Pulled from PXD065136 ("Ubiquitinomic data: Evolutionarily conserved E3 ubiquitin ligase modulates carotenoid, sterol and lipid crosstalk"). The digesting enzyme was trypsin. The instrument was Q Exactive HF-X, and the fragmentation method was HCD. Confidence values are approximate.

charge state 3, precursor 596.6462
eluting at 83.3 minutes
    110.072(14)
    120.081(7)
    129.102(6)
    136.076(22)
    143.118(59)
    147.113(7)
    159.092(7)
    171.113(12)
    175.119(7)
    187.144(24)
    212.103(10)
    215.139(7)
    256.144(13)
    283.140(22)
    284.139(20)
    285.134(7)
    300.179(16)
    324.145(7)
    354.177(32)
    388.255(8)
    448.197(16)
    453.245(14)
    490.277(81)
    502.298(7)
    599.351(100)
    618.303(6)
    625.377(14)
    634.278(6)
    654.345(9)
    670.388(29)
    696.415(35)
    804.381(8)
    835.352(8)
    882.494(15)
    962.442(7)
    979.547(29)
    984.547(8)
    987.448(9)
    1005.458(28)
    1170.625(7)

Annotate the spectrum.
110.072 -> imm H, 120.081 -> imm F, 129.102 -> y1-H2O, 136.076 -> imm Y, 143.118 -> a2, 147.113 -> y1, 159.092 -> imm W, 171.113 -> b2, 212.103 -> int(PN), 283.140 -> int(APN), 285.134 -> int(FH), 300.179 -> y6^2, 324.145 -> int(HW), 354.177 -> int(APNA), 388.255 -> y4, 448.197 -> int(YFH), 453.245 -> int(PNAAV), 502.298 -> y5, 599.351 -> y6, 618.303 -> b5, 634.278 -> int(YFHW), 654.345 -> y12^2, 670.388 -> y7, 804.381 -> b6, 984.547 -> y10, 987.448 -> b8-H2O, 1005.458 -> b8, 1170.625 -> y11

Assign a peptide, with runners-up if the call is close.
1. GIYFHWSNIAPNAAVK, 0.99
Likely interfering peptide: TLPWASIIHR/2 at m/z 597.34, with 175.119 -> y1, 215.139 -> b2, 625.377 -> y5, 696.415 -> y6, 882.494 -> y7, 979.547 -> y8